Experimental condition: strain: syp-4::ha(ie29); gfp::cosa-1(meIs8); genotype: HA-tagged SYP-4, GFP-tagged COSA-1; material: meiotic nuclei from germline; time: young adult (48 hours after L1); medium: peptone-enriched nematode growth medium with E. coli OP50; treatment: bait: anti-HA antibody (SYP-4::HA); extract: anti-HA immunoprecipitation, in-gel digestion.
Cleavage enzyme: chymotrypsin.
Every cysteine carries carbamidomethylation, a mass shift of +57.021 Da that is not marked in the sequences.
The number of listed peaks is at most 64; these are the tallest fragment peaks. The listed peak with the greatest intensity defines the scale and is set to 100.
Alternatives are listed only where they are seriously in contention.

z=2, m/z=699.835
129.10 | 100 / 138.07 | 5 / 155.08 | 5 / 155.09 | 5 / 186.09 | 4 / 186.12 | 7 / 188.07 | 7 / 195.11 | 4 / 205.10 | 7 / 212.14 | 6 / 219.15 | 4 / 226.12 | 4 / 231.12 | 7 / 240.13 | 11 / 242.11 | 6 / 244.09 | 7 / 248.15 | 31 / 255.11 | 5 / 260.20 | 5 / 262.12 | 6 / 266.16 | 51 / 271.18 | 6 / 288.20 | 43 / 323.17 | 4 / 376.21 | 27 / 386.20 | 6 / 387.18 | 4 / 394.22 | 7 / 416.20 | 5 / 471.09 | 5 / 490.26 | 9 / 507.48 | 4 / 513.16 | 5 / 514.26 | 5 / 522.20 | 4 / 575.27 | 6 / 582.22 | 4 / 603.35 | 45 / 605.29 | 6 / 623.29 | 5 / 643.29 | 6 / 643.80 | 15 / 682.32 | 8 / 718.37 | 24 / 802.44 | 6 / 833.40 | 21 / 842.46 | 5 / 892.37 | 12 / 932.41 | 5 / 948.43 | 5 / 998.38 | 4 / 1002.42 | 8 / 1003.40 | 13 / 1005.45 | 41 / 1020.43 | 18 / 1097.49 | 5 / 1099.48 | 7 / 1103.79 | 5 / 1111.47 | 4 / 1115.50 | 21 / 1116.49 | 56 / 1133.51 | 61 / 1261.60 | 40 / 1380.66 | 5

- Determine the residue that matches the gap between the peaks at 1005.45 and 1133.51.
  They sit 128.06 apart, and that matches glutamine (Q) (residue mass 128.06).

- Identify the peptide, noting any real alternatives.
  HKQGDDDSIDRL
Posterior probability: 99%

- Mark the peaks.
  - int QG, 186.09
- b2-H2O, 248.15
- b2, 266.16
- y2-NH3, 271.18
- y2, 288.20
- b3-H2O, 376.21
- y3-NH3, 386.20
- b3, 394.22
- y5, 603.35
- y6, 718.37
- y7, 833.40
- y8, 948.43
- y9, 1005.45
- b10, 1111.47
- y10-H2O, 1115.50
- y10-NH3, 1116.49
- y10, 1133.51
- y11, 1261.60

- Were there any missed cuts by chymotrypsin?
  No, none.

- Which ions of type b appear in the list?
  b2, b3 and b10.